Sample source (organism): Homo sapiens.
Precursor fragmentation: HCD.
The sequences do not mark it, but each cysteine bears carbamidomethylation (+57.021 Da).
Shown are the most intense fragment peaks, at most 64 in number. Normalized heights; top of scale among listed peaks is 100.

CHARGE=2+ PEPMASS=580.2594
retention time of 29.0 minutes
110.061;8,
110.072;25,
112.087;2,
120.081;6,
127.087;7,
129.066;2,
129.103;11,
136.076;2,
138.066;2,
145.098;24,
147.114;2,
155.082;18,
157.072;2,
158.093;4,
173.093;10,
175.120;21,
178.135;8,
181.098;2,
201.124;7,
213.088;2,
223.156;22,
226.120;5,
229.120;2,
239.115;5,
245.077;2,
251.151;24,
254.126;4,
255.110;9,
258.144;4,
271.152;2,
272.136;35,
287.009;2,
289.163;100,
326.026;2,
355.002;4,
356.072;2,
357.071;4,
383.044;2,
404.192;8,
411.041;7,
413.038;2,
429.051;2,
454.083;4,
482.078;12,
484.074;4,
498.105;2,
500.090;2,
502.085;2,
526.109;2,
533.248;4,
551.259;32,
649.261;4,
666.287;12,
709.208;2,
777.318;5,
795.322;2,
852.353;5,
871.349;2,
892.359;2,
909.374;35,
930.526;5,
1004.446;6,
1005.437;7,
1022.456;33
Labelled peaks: 175.120 is y1 +R, 289.163 is y2 +N, 404.192 is y3 +D, 551.259 is y4 +F, 666.287 is y5 +D, 795.322 is y6 +E, 852.353 is y7 +G, 909.374 is y8 +G, 1022.456 is y9 +L, 251.151 is b2 +HL, 158.093 is y1-NH3, 271.152 is y2-H2O, 272.136 is y2-NH3, 533.248 is y4-H2O, 649.261 is y5-NH3, 777.318 is y6-H2O, 1004.446 is y9-H2O, 1005.437 is y9-NH3, 223.156 is a2, 245.077 is int ED, 110.072 is immonium H, 112.087 is immonium R-NH3, 120.081 is immonium F
Best candidate: HLGGEDFDNR (near certain, 99%)
Molecular formula: C48H70N16O18 | Calculated monoisotopic mass: 1158.5054 Da | Mass error: -1.0 ppm